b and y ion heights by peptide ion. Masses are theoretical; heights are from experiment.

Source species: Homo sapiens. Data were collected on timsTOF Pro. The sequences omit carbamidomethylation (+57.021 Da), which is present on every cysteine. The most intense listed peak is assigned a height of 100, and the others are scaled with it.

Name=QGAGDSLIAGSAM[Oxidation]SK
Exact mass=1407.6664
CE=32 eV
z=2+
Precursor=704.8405
mz & rel_int & label \\
381.180 & 88 & y3+ \\
429.173 & 53 & b5+ \\
452.217 & 73 & y4+ \\
539.249 & 48 & y5+ \\
596.271 & 73 & y6+ \\
667.308 & 100 & y7+ \\
780.392 & 35 & y8+ \\
813.410 & 84 & b9+ \\

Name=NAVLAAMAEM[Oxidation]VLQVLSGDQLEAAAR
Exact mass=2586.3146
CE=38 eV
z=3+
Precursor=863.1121
mz & rel_int & label \\
285.156 & 22 & b3+ \\
317.193 & 35 & y3+ \\
388.230 & 30 & y4+ \\
398.240 & 21 & b4+ \\
469.277 & 20 & b5+ \\
517.273 & 70 & y5+ \\
540.314 & 27 & b6+ \\
565.794 & 100 & y11++ \\
615.328 & 20 & y12++ \\
630.357 & 25 & y6+ \\
671.354 & 17 & b7+ \\
679.357 & 64 & y13++ \\
742.392 & 44 & b8+ \\
758.416 & 34 & y7+ \\
930.464 & 78 & y9+ \\
1017.496 & 52 & y10+ \\
1018.470 & 40 & b10+ \\
1117.538 & 26 & b11+ \\
1130.580 & 4 & y11+ \\
1229.648 & 14 & y12+ \\

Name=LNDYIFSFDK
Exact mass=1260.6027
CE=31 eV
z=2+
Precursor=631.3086
mz & rel_int & label \\
228.134 & 30 & b2+ \\
262.140 & 24 & y2+ \\
343.161 & 62 & b3+ \\
409.208 & 37 & y3+ \\
496.240 & 43 & y4+ \\
506.225 & 12 & b4+ \\
619.309 & 24 & b5+ \\
643.309 & 98 & y5+ \\
756.393 & 100 & y6+ \\
766.377 & 17 & b6+ \\
919.456 & 41 & y7+ \\
1034.483 & 57 & y8+ \\
1115.504 & 14 & b9+ \\
1148.526 & 31 & y9+ \\

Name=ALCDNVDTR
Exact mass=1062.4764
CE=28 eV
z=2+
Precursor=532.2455
mz & rel_int & label \\
276.167 & 35 & y2+ \\
345.159 & 20 & b3+ \\
391.194 & 59 & y3+ \\
460.186 & 41 & b4+ \\
490.262 & 77 & y4+ \\
574.229 & 62 & b5+ \\
604.305 & 100 & y5+ \\
673.297 & 35 & b6+ \\
719.332 & 29 & y6+ \\
879.362 & 74 & y7+ \\
992.447 & 12 & y8+ \\

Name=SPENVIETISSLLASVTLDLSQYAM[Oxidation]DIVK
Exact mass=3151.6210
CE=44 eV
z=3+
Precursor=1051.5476
mz & rel_int & label \\
359.265 & 75 & y3+ \\
428.178 & 46 & b4+ \\
474.292 & 52 & y4+ \\
527.246 & 48 & b5+ \\
621.328 & 43 & y5+ \\
640.330 & 33 & b6+ \\
692.365 & 100 & y6+ \\
756.884 & 84 & y13++ \\
769.373 & 71 & b7+ \\
849.935 & 98 & y15++ \\
855.428 & 98 & y7+ \\
870.420 & 49 & b8+ \\
983.487 & 33 & y8+ \\
983.504 & 65 & b9+ \\
1042.053 & 47 & y19++ \\
1070.519 & 48 & y9+ \\
1070.536 & 23 & b10+ \\
1085.569 & 51 & y20++ \\
1183.603 & 72 & y10+ \\
1298.630 & 27 & y11+ \\
1383.737 & 42 & b13+ \\
1411.714 & 31 & y12+ \\
1512.761 & 40 & y13+ \\

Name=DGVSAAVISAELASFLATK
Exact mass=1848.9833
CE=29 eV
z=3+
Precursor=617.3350
mz & rel_int & label \\
501.230 & 100 & b6+ \\
600.299 & 57 & b7+ \\
666.382 & 45 & y6+ \\
737.419 & 41 & y7+ \\
1000.495 & 95 & b11+ \\
1137.615 & 44 & y11+ \\

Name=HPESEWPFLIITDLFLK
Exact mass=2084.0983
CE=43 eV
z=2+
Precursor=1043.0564
mz & rel_int & label \\
235.119 & 66 & b2+ \\
260.197 & 90 & y2+ \\
364.162 & 37 & b3+ \\
407.265 & 100 & y3+ \\
580.236 & 54 & b5+ \\
635.376 & 33 & y5+ \\
766.315 & 52 & b6+ \\
849.508 & 27 & y7+ \\
1010.437 & 16 & b8+ \\
1123.521 & 30 & b9+ \\
1319.797 & 42 & y11+ \\

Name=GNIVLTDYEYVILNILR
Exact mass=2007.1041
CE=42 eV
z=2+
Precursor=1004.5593
mz & rel_int & label \\
285.156 & 74 & b3+ \\
384.224 & 100 & b4+ \\
497.308 & 59 & b5+ \\
515.330 & 55 & y4+ \\
628.414 & 49 & y5+ \\
741.498 & 65 & y6+ \\
840.567 & 26 & y7+ \\
1132.672 & 37 & y9+ \\
1267.620 & 7 & b11+ \\

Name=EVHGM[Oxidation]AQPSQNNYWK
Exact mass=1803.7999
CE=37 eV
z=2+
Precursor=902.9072
mz & rel_int & label \\
333.192 & 100 & y2+ \\
366.177 & 24 & b3+ \\
496.255 & 29 & y3+ \\
769.330 & 17 & b7+ \\
852.400 & 21 & y6+ \\
1036.485 & 21 & y8+ \\
1164.543 & 19 & y9+ \\
1439.637 & 32 & y12+ \\

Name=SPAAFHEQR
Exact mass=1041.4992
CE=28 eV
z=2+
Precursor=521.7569
mz & rel_int & label \\
327.166 & 90 & b4+ \\
432.220 & 100 & y3+ \\
569.279 & 68 & y4+ \\
716.347 & 53 & y5+ \\
740.336 & 91 & b7+ \\
787.385 & 17 & y6+ \\
858.422 & 93 & y7+ \\
868.395 & 42 & b8+ \\
955.474 & 41 & y8+ \\

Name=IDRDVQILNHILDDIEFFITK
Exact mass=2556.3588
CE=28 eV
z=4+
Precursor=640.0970
mz & rel_int & label \\
508.313 & 26 & y4+ \\
599.315 & 81 & b5+ \\
602.825 & 100 & b10++ \\
655.381 & 62 & y5+ \\
659.367 & 72 & b11++ \\
773.423 & 48 & b13++ \\
784.424 & 65 & y6+ \\
830.936 & 23 & b14++ \\
840.457 & 72 & b7+ \\
953.541 & 8 & b8+ \\

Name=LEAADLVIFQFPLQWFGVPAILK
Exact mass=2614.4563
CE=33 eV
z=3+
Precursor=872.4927
mz & rel_int & label \\
500.235 & 49 & b5+ \\
541.371 & 31 & y5+ \\
613.319 & 57 & b6+ \\
684.906 & 88 & y12++ \\
697.461 & 46 & y7+ \\
712.388 & 27 & b7+ \\
825.472 & 100 & b8+ \\
844.529 & 53 & y8+ \\
896.003 & 50 & y15++ \\
952.545 & 46 & y16++ \\
1158.667 & 24 & y10+ \\
1368.804 & 20 & y12+ \\

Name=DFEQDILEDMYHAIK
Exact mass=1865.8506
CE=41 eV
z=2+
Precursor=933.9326
mz & rel_int & label \\
263.103 & 43 & b2+ \\
331.234 & 79 & y3+ \\
392.145 & 67 & b3+ \\
468.293 & 100 & y4+ \\
520.204 & 58 & b4+ \\
631.356 & 88 & y5+ \\
635.231 & 78 & b5+ \\
748.315 & 27 & b6+ \\
762.397 & 50 & y6+ \\
861.399 & 52 & b7+ \\
877.424 & 58 & y7+ \\
1006.466 & 73 & y8+ \\
1119.550 & 61 & y9+ \\
1232.634 & 48 & y10+ \\
1347.661 & 46 & y11+ \\
1399.572 & 53 & b11+ \\
1604.762 & 50 & y13+ \\